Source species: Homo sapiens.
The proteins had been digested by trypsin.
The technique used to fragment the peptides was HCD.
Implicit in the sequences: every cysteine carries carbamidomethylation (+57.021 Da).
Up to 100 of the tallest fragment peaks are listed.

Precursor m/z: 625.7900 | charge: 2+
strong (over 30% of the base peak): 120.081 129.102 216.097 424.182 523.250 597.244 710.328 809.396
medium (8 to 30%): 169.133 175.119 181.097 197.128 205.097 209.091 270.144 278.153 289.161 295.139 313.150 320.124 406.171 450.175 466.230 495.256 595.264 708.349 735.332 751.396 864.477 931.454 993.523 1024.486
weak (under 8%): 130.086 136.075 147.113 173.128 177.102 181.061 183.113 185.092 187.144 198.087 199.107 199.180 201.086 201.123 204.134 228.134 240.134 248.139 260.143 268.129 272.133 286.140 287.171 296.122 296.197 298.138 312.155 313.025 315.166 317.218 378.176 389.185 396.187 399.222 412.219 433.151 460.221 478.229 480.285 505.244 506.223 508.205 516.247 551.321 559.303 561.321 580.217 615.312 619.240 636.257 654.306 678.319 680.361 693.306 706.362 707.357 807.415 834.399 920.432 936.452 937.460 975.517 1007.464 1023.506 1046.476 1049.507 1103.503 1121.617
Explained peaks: 710.328 -> y5; 597.244 -> y4; 809.396 -> y6; 424.182 -> b4-H2O; 216.097 -> int. SQ; 120.081 -> imm. F; 523.250 -> b5-H2O; 450.175 -> y3; 313.150 -> int. PSQ; 209.091 -> b2-H2O; 1024.486 -> y8; 295.139 -> int. PSQ-H2O; 175.119 -> y1; 920.432 -> y7-NH3; 315.166 -> int. SQV; 199.107 -> a2; 937.460 -> y7; 198.087 -> int. SQ-H2O; 580.217 -> y4-NH3; 1007.464 -> y8-NH3; 272.133 -> y2-H2O; 693.306 -> y5-NH3; 228.134 -> int. QV; 185.092 -> int. PS; 296.122 -> b3-H2O; 412.219 -> int. PSQV; 433.151 -> y3-NH3; 286.140 -> a3
Best match: EPSQVIFCN(+0.98)R (very likely, 90%)
PTMs: deamidation on N9; Formula: C53H83N15O18S; Matched intensity: 53%; Bonds covered: 7 of 9; From protein: von Hippel-Lindau disease tumor suppressor (VHL, P40337); Residues: 70-79; Organism: Homo sapiens; Order not fixed by the main ion series: E1-P2, C8-N9